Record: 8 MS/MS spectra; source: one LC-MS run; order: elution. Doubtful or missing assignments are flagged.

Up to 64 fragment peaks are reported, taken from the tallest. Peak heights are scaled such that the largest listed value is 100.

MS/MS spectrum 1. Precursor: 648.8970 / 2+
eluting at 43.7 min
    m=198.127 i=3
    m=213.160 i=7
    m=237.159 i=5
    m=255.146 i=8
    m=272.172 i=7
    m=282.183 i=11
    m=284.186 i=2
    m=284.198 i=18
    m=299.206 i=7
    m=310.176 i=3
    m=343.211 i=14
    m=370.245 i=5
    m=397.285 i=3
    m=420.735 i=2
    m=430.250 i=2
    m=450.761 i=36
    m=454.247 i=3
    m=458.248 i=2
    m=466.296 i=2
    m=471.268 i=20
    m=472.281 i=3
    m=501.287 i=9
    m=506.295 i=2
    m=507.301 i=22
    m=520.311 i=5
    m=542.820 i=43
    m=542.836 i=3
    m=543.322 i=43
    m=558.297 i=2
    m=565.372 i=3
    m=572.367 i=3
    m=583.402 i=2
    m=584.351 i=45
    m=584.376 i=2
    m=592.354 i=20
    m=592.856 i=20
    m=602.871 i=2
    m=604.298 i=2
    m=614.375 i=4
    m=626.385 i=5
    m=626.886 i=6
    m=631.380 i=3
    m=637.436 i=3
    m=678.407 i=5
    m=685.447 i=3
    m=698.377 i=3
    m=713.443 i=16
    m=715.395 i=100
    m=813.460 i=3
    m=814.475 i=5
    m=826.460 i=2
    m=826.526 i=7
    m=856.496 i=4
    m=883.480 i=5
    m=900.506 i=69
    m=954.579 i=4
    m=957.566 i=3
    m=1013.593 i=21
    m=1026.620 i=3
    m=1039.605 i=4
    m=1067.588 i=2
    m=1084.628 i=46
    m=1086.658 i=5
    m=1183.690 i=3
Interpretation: LVALK[Carbamidomethyl]MIQAPR
Assignment confidence: 0.75
Measured neutral mass: 1295.779 Da
Peak annotations:
    m=198.127 i=3 = unknown
    m=213.160 i=7 = b2
    m=237.159 i=5 = unknown
    m=255.146 i=8 = y2-NH3
    m=272.172 i=7 = y2
    m=282.183 i=11 = unknown
    m=284.186 i=2 = unknown
    m=284.198 i=18 = b3
    m=299.206 i=7 = internal LK[Carbamidomethyl]
    m=310.176 i=3 = unknown
    m=343.211 i=14 = y3
    m=370.245 i=5 = internal ALK[Carbamidomethyl]
    m=397.285 i=3 = b4
    m=420.735 i=2 = unknown
    m=430.250 i=2 = internal LK[Carbamidomethyl]M
    m=450.761 i=36 = y7^2
    m=454.247 i=3 = y4-NH3
    m=458.248 i=2 = unknown
    m=466.296 i=2 = unknown
    m=471.268 i=20 = y4
    m=472.281 i=3 = unknown
    m=501.287 i=9 = internal ALK[Carbamidomethyl]M
    m=506.295 i=2 = unknown
    m=507.301 i=22 = y8^2
    m=520.311 i=5 = unknown
    m=542.820 i=43 = y9^2
    m=542.836 i=3 = unknown
    m=543.322 i=43 = y9^2 M+1
    m=558.297 i=2 = unknown
    m=565.372 i=3 = b5-NH3
    m=572.367 i=3 = unknown
    m=583.402 i=2 = unknown
    m=584.351 i=45 = y5
    m=584.376 i=2 = unknown
    m=592.354 i=20 = y10^2
    m=592.856 i=20 = y10^2 M+1
    m=602.871 i=2 = unknown
    m=604.298 i=2 = unknown
    m=614.375 i=4 = unknown
    m=626.385 i=5 = unknown
    m=626.886 i=6 = unknown
    m=631.380 i=3 = unknown
    m=637.436 i=3 = unknown
    m=678.407 i=5 = unknown
    m=685.447 i=3 = a6
    m=698.377 i=3 = y6-NH3
    m=713.443 i=16 = b6
    m=715.395 i=100 = y6
    m=813.460 i=3 = unknown
    m=814.475 i=5 = unknown
    m=826.460 i=2 = unknown
    m=826.526 i=7 = b7
    m=856.496 i=4 = unknown
    m=883.480 i=5 = y7-NH3
    m=900.506 i=69 = y7
    m=954.579 i=4 = b8
    m=957.566 i=3 = unknown
    m=1013.593 i=21 = y8
    m=1026.620 i=3 = unknown
    m=1039.605 i=4 = unknown
    m=1067.588 i=2 = unknown
    m=1084.628 i=46 = y9
    m=1086.658 i=5 = unknown
    m=1183.690 i=3 = y10

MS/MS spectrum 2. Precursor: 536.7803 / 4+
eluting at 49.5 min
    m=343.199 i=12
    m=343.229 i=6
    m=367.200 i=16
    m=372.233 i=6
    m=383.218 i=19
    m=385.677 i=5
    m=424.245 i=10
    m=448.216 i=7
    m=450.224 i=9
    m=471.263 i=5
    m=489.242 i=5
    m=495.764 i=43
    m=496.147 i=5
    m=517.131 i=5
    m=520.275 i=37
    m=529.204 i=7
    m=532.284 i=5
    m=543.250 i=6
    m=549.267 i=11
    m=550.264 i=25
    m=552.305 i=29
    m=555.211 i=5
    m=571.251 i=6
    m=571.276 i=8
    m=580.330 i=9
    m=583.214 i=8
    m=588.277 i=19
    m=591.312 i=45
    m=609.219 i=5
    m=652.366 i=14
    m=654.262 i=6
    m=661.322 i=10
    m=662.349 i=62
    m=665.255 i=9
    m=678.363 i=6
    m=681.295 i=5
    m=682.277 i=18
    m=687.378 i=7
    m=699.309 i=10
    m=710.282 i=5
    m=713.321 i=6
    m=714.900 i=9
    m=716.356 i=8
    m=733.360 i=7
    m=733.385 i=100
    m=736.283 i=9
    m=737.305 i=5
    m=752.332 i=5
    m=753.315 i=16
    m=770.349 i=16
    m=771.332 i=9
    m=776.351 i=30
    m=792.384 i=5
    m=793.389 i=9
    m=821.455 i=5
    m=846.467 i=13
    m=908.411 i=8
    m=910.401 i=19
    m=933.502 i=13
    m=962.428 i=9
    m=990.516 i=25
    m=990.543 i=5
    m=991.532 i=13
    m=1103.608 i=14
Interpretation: unassigned
Measured neutral mass: 2143.092 Da

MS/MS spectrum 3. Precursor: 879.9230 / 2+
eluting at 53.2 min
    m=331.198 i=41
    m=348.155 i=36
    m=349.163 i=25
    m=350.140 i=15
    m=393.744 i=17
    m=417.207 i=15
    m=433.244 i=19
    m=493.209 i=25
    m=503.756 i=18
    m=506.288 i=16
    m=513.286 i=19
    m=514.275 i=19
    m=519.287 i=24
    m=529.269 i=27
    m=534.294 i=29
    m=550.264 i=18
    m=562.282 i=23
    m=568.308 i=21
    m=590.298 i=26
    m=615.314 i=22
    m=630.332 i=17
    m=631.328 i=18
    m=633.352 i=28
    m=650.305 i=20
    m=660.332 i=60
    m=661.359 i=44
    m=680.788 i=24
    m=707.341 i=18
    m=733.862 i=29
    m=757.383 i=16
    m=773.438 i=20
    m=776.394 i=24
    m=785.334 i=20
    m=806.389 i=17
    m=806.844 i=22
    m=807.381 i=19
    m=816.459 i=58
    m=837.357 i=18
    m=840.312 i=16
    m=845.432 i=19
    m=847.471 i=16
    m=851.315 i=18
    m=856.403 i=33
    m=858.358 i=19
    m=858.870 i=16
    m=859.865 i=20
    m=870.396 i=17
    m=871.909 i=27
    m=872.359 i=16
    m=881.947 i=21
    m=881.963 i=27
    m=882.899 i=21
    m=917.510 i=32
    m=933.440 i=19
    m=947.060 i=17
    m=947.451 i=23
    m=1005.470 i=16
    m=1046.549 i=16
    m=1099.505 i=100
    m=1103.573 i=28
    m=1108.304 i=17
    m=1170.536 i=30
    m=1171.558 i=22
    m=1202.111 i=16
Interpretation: FEALQAPAC[Carbamidomethyl]HENMIK
Assignment confidence: 0.35
Measured neutral mass: 1757.831 Da
Peak annotations:
    m=331.198 i=41 = unknown
    m=348.155 i=36 = b3
    m=349.163 i=25 = unknown
    m=350.140 i=15 = unknown
    m=393.744 i=17 = unknown
    m=417.207 i=15 = unknown
    m=433.244 i=19 = unknown
    m=493.209 i=25 = y8-NH3^2
    m=503.756 i=18 = unknown
    m=506.288 i=16 = unknown
    m=513.286 i=19 = unknown
    m=514.275 i=19 = unknown
    m=519.287 i=24 = unknown
    m=529.269 i=27 = unknown
    m=534.294 i=29 = unknown
    m=550.264 i=18 = y9^2
    m=562.282 i=23 = unknown
    m=568.308 i=21 = unknown
    m=590.298 i=26 = unknown
    m=615.314 i=22 = unknown
    m=630.332 i=17 = unknown
    m=631.328 i=18 = unknown
    m=633.352 i=28 = unknown
    m=650.305 i=20 = unknown
    m=660.332 i=60 = b6
    m=661.359 i=44 = unknown
    m=680.788 i=24 = unknown
    m=707.341 i=18 = unknown
    m=733.862 i=29 = unknown
    m=757.383 i=16 = b7
    m=773.438 i=20 = unknown
    m=776.394 i=24 = unknown
    m=785.334 i=20 = unknown
    m=806.389 i=17 = y14^2
    m=806.844 i=22 = unknown
    m=807.381 i=19 = unknown
    m=816.459 i=58 = unknown
    m=837.357 i=18 = unknown
    m=840.312 i=16 = unknown
    m=845.432 i=19 = unknown
    m=847.471 i=16 = unknown
    m=851.315 i=18 = unknown
    m=856.403 i=33 = unknown
    m=858.358 i=19 = unknown
    m=858.870 i=16 = unknown
    m=859.865 i=20 = unknown
    m=870.396 i=17 = unknown
    m=871.909 i=27 = unknown
    m=872.359 i=16 = unknown
    m=881.947 i=21 = unknown
    m=881.963 i=27 = unknown
    m=882.899 i=21 = unknown
    m=917.510 i=32 = unknown
    m=933.440 i=19 = unknown
    m=947.060 i=17 = unknown
    m=947.451 i=23 = unknown
    m=1005.470 i=16 = unknown
    m=1046.549 i=16 = unknown
    m=1099.505 i=100 = y9
    m=1103.573 i=28 = unknown
    m=1108.304 i=17 = unknown
    m=1170.536 i=30 = y10
    m=1171.558 i=22 = unknown
    m=1202.111 i=16 = unknown

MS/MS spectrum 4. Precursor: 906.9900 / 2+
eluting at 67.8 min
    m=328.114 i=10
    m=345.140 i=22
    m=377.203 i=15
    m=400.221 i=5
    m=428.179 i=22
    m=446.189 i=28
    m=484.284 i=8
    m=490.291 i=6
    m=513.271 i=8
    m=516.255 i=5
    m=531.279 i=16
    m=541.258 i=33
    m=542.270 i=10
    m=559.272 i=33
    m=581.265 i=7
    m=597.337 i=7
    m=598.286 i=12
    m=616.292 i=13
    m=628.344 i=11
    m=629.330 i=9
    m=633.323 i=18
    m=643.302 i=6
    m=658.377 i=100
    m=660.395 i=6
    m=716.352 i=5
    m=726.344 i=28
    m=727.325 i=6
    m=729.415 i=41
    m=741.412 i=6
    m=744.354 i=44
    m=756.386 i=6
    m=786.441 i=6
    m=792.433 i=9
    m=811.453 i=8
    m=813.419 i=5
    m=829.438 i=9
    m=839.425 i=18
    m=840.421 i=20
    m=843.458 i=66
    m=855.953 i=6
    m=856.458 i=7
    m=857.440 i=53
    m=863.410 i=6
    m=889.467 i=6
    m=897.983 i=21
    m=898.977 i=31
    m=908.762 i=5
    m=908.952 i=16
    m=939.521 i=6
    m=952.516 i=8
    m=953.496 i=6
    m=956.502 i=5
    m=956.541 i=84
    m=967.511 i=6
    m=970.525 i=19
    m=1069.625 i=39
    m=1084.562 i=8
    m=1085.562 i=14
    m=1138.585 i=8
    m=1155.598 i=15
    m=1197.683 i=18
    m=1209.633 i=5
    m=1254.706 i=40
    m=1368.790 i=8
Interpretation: not identified
Measured neutral mass: 1811.965 Da

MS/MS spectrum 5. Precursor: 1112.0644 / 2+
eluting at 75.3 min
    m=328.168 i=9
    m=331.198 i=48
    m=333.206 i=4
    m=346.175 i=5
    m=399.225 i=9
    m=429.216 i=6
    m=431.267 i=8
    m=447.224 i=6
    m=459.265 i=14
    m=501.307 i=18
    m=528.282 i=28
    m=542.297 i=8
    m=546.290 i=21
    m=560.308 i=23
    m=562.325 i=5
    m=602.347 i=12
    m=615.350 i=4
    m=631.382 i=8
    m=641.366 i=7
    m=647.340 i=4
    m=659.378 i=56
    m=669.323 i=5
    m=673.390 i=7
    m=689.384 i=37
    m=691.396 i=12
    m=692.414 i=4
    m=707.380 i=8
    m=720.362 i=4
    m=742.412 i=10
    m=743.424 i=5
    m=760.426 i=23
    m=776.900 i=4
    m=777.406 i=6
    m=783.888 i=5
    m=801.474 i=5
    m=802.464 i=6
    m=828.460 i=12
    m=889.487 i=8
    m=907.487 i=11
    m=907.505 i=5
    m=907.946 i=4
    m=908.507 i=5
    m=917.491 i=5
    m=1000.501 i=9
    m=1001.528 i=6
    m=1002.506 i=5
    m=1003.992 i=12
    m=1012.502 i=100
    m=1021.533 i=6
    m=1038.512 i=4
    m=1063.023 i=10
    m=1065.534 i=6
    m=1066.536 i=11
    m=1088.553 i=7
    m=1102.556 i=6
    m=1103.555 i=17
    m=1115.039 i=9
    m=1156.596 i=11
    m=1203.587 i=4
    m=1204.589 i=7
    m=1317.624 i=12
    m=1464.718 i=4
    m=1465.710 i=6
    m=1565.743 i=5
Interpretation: VTPTFITFNDGN[Deamidated]ETAIGLPSK
Assignment confidence: 0.60
Next best: VTPTFITFN[Deamidated]DGNETAIGLPSK (0.15); VTPTFITFNDGNETAIGLPSK selected as M+1 (0.10)
Measured neutral mass: 2222.114 Da
Peak annotations, assuming the first:
    m=328.168 i=9 = internal PTF-H2O
    m=331.198 i=48 = y3
    m=333.206 i=4 = unknown
    m=346.175 i=5 = internal PTF
    m=399.225 i=9 = b4
    m=429.216 i=6 = unknown
    m=431.267 i=8 = unknown
    m=447.224 i=6 = internal TPTF
    m=459.265 i=14 = internal PTFI
    m=501.307 i=18 = y5
    m=528.282 i=28 = b5-H2O
    m=542.297 i=8 = unknown
    m=546.290 i=21 = b5
    m=560.308 i=23 = internal PTFIT
    m=562.325 i=5 = unknown
    m=602.347 i=12 = unknown
    m=615.350 i=4 = unknown
    m=631.382 i=8 = a6
    m=641.366 i=7 = b6-H2O
    m=647.340 i=4 = unknown
    m=659.378 i=56 = b6
    m=669.323 i=5 = unknown
    m=673.390 i=7 = unknown
    m=689.384 i=37 = unknown
    m=691.396 i=12 = unknown
    m=692.414 i=4 = unknown
    m=707.380 i=8 = internal PTFITF
    m=720.362 i=4 = unknown
    m=742.412 i=10 = b7-H2O
    m=743.424 i=5 = unknown
    m=760.426 i=23 = b7
    m=776.900 i=4 = unknown
    m=777.406 i=6 = unknown
    m=783.888 i=5 = unknown
    m=801.474 i=5 = unknown
    m=802.464 i=6 = unknown
    m=828.460 i=12 = unknown
    m=889.487 i=8 = b8-H2O
    m=907.487 i=11 = b8
    m=907.505 i=5 = unknown
    m=907.946 i=4 = unknown
    m=908.507 i=5 = unknown
    m=917.491 i=5 = unknown
    m=1000.501 i=9 = unknown
    m=1001.528 i=6 = unknown
    m=1002.506 i=5 = unknown
    m=1003.992 i=12 = unknown
    m=1012.502 i=100 = unknown
    m=1021.533 i=6 = b9
    m=1038.512 i=4 = unknown
    m=1063.023 i=10 = unknown
    m=1065.534 i=6 = unknown
    m=1066.536 i=11 = unknown
    m=1088.553 i=7 = unknown
    m=1102.556 i=6 = unknown
    m=1103.555 i=17 = prec-NH3^2
    m=1115.039 i=9 = unknown
    m=1156.596 i=11 = unknown
    m=1203.587 i=4 = unknown
    m=1204.589 i=7 = unknown
    m=1317.624 i=12 = unknown
    m=1464.718 i=4 = unknown
    m=1465.710 i=6 = unknown
    m=1565.743 i=5 = unknown

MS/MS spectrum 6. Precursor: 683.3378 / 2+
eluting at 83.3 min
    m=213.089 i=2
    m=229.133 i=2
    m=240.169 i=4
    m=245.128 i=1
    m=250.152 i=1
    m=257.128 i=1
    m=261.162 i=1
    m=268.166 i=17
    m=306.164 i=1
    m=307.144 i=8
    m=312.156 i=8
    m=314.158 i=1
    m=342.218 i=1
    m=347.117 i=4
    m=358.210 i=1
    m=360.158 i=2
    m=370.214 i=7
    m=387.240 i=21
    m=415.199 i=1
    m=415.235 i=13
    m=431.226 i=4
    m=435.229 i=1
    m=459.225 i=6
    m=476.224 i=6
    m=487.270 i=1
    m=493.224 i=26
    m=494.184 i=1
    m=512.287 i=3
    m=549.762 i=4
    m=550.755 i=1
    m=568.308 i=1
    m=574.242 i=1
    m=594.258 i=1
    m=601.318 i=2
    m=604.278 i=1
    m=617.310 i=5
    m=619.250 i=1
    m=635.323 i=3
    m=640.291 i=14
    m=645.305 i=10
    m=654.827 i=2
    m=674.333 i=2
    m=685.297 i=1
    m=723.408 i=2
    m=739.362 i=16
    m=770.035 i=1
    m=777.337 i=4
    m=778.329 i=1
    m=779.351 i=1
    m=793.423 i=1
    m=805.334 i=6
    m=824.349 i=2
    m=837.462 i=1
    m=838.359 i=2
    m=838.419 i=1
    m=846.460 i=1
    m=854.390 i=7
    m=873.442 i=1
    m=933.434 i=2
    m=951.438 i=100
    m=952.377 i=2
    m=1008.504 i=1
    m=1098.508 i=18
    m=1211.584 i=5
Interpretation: GPLFPDVFWC[Carbamidomethyl]K
Assignment confidence: 0.99
Mass error: +1.7 ppm | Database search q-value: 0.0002 | Measured neutral mass: 1364.661 Da | Order not shown by the fragments: C10-K11
Peak annotations:
    m=213.089 i=2 = internal PD
    m=229.133 i=2 = unknown
    m=240.169 i=4 = a3
    m=245.128 i=1 = internal FP
    m=250.152 i=1 = b3-H2O
    m=257.128 i=1 = unknown
    m=261.162 i=1 = internal LF
    m=268.166 i=17 = b3
    m=306.164 i=1 = unknown
    m=307.144 i=8 = y2
    m=312.156 i=8 = internal PDV
    m=314.158 i=1 = unknown
    m=342.218 i=1 = unknown
    m=347.117 i=4 = internal WC[Carbamidomethyl]
    m=358.210 i=1 = unknown
    m=360.158 i=2 = internal FPD
    m=370.214 i=7 = unknown
    m=387.240 i=21 = a4
    m=415.199 i=1 = unknown
    m=415.235 i=13 = b4
    m=431.226 i=4 = unknown
    m=435.229 i=1 = unknown
    m=459.225 i=6 = internal FPDV
    m=476.224 i=6 = y7^2
    m=487.270 i=1 = unknown
    m=493.224 i=26 = y3
    m=494.184 i=1 = internal FWC[Carbamidomethyl]
    m=512.287 i=3 = b5
    m=549.762 i=4 = y8^2
    m=550.755 i=1 = unknown
    m=568.308 i=1 = unknown
    m=574.242 i=1 = unknown
    m=594.258 i=1 = unknown
    m=601.318 i=2 = unknown
    m=604.278 i=1 = unknown
    m=617.310 i=5 = unknown
    m=619.250 i=1 = unknown
    m=635.323 i=3 = unknown
    m=640.291 i=14 = y4
    m=645.305 i=10 = internal PDVFW
    m=654.827 i=2 = y10^2
    m=674.333 i=2 = prec-H2O^2
    m=685.297 i=1 = unknown
    m=723.408 i=2 = unknown
    m=739.362 i=16 = y5
    m=770.035 i=1 = unknown
    m=777.337 i=4 = unknown
    m=778.329 i=1 = unknown
    m=779.351 i=1 = unknown
    m=793.423 i=1 = unknown
    m=805.334 i=6 = internal PDVFWC[Carbamidomethyl]
    m=824.349 i=2 = unknown
    m=837.462 i=1 = unknown
    m=838.359 i=2 = unknown
    m=838.419 i=1 = unknown
    m=846.460 i=1 = unknown
    m=854.390 i=7 = y6
    m=873.442 i=1 = unknown
    m=933.434 i=2 = y7-H2O
    m=951.438 i=100 = y7
    m=952.377 i=2 = unknown
    m=1008.504 i=1 = unknown
    m=1098.508 i=18 = y8
    m=1211.584 i=5 = y9

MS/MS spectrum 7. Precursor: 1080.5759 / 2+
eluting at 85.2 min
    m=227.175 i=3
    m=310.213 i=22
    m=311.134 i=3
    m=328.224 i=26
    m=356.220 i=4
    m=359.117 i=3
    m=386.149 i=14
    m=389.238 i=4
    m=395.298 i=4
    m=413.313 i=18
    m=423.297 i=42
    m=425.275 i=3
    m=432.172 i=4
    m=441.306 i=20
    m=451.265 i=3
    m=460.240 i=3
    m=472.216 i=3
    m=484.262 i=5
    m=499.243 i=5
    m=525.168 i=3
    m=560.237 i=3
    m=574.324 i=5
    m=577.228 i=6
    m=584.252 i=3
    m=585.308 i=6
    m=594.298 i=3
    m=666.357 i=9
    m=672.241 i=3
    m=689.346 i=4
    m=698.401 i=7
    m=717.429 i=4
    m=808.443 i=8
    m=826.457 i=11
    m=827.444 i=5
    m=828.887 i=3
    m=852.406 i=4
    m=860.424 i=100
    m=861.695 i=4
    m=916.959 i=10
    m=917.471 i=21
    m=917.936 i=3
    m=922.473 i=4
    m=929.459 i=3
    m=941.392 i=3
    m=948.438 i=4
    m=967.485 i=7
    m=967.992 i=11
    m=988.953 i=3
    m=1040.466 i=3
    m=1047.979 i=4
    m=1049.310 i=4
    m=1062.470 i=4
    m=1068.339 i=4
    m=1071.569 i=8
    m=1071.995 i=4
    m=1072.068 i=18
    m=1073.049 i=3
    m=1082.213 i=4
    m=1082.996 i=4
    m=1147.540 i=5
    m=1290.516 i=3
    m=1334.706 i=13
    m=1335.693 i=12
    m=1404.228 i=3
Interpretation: LLTIPC[Carbamidomethyl]QPSVEE[Methyl]ITNLYR
Assignment confidence: 0.20
Next best: LLTIPC[Carbamidomethyl]QPSVE[Methyl]EITNLYR (0.20)
Measured neutral mass: 2159.137 Da
Peak annotations, assuming the first:
    m=227.175 i=3 = b2
    m=310.213 i=22 = b3-H2O
    m=311.134 i=3 = unknown
    m=328.224 i=26 = b3
    m=356.220 i=4 = unknown
    m=359.117 i=3 = unknown
    m=386.149 i=14 = internal PC[Carbamidomethyl]Q
    m=389.238 i=4 = unknown
    m=395.298 i=4 = unknown
    m=413.313 i=18 = a4
    m=423.297 i=42 = b4-H2O
    m=425.275 i=3 = internal LTIP
    m=432.172 i=4 = unknown
    m=441.306 i=20 = b4
    m=451.265 i=3 = y3
    m=460.240 i=3 = unknown
    m=472.216 i=3 = unknown
    m=484.262 i=5 = unknown
    m=499.243 i=5 = unknown
    m=525.168 i=3 = unknown
    m=560.237 i=3 = unknown
    m=574.324 i=5 = unknown
    m=577.228 i=6 = unknown
    m=584.252 i=3 = unknown
    m=585.308 i=6 = unknown
    m=594.298 i=3 = unknown
    m=666.357 i=9 = y5
    m=672.241 i=3 = unknown
    m=689.346 i=4 = unknown
    m=698.401 i=7 = b6
    m=717.429 i=4 = unknown
    m=808.443 i=8 = b7-H2O
    m=826.457 i=11 = b7
    m=827.444 i=5 = unknown
    m=828.887 i=3 = unknown
    m=852.406 i=4 = unknown
    m=860.424 i=100 = y14^2
    m=861.695 i=4 = unknown
    m=916.959 i=10 = y15^2
    m=917.471 i=21 = unknown
    m=917.936 i=3 = unknown
    m=922.473 i=4 = unknown
    m=929.459 i=3 = unknown
    m=941.392 i=3 = unknown
    m=948.438 i=4 = unknown
    m=967.485 i=7 = y16^2
    m=967.992 i=11 = y16^2 M+1
    m=988.953 i=3 = unknown
    m=1040.466 i=3 = unknown
    m=1047.979 i=4 = unknown
    m=1049.310 i=4 = unknown
    m=1062.470 i=4 = unknown
    m=1068.339 i=4 = unknown
    m=1071.569 i=8 = prec-H2O^2
    m=1071.995 i=4 = unknown
    m=1072.068 i=18 = prec-NH3^2
    m=1073.049 i=3 = unknown
    m=1082.213 i=4 = unknown
    m=1082.996 i=4 = unknown
    m=1147.540 i=5 = unknown
    m=1290.516 i=3 = unknown
    m=1334.706 i=13 = y11
    m=1335.693 i=12 = unknown
    m=1404.228 i=3 = unknown

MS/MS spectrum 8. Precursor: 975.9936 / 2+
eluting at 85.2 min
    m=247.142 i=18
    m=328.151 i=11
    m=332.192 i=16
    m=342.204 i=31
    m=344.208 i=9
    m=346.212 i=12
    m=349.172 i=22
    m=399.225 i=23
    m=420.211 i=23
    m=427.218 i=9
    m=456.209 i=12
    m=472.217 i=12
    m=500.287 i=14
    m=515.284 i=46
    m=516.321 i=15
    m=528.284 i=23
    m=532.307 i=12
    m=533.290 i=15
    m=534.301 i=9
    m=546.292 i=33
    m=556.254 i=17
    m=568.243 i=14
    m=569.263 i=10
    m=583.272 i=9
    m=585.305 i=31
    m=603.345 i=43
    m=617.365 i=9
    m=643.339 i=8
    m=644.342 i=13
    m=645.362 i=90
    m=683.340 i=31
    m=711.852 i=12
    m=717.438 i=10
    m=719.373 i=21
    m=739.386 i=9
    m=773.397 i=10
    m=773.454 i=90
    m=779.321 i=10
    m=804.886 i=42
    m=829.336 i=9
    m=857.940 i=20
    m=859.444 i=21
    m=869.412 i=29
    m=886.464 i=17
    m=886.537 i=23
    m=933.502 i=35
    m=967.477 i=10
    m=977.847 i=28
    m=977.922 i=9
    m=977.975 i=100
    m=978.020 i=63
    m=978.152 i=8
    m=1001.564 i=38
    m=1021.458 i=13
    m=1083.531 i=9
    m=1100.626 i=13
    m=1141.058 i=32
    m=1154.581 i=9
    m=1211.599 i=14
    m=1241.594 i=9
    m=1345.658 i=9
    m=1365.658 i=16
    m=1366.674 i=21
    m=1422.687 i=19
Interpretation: VIEWGPDGYTLWVASEK selected as M+1
Assignment confidence: 0.80
Measured neutral mass: 1949.973 Da (M+1 peak)
Peak annotations:
    m=247.142 i=18 = unknown
    m=328.151 i=11 = unknown
    m=332.192 i=16 = unknown
    m=342.204 i=31 = b3
    m=344.208 i=9 = unknown
    m=346.212 i=12 = unknown
    m=349.172 i=22 = unknown
    m=399.225 i=23 = unknown
    m=420.211 i=23 = unknown
    m=427.218 i=9 = unknown
    m=456.209 i=12 = unknown
    m=472.217 i=12 = unknown
    m=500.287 i=14 = a4
    m=515.284 i=46 = y5-H2O
    m=516.321 i=15 = unknown
    m=528.284 i=23 = b4
    m=532.307 i=12 = unknown
    m=533.290 i=15 = y5
    m=534.301 i=9 = unknown
    m=546.292 i=33 = unknown
    m=556.254 i=17 = unknown
    m=568.243 i=14 = unknown
    m=569.263 i=10 = unknown
    m=583.272 i=9 = unknown
    m=585.305 i=31 = b5
    m=603.345 i=43 = unknown
    m=617.365 i=9 = unknown
    m=643.339 i=8 = unknown
    m=644.342 i=13 = unknown
    m=645.362 i=90 = unknown
    m=683.340 i=31 = y12^2
    m=711.852 i=12 = y13^2
    m=717.438 i=10 = unknown
    m=719.373 i=21 = y6
    m=739.386 i=9 = unknown
    m=773.397 i=10 = unknown
    m=773.454 i=90 = unknown
    m=779.321 i=10 = unknown
    m=804.886 i=42 = y14^2
    m=829.336 i=9 = unknown
    m=857.940 i=20 = unknown
    m=859.444 i=21 = unknown
    m=869.412 i=29 = y15^2
    m=886.464 i=17 = unknown
    m=886.537 i=23 = unknown
    m=933.502 i=35 = y8
    m=967.477 i=10 = unknown
    m=977.847 i=28 = unknown
    m=977.922 i=9 = unknown
    m=977.975 i=100 = unknown
    m=978.020 i=63 = unknown
    m=978.152 i=8 = unknown
    m=1001.564 i=38 = unknown
    m=1021.458 i=13 = unknown
    m=1083.531 i=9 = unknown
    m=1100.626 i=13 = unknown
    m=1141.058 i=32 = unknown
    m=1154.581 i=9 = unknown
    m=1211.599 i=14 = unknown
    m=1241.594 i=9 = unknown
    m=1345.658 i=9 = unknown
    m=1365.658 i=16 = y12
    m=1366.674 i=21 = unknown
    m=1422.687 i=19 = y13

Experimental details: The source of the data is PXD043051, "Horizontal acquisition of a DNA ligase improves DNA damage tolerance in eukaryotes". Material from Adineta vaga was analysed. Recorded for this sample: material: whole animal soluble protein extract. Proteins were digested with trypsin. Instrument = timsTOF Pro.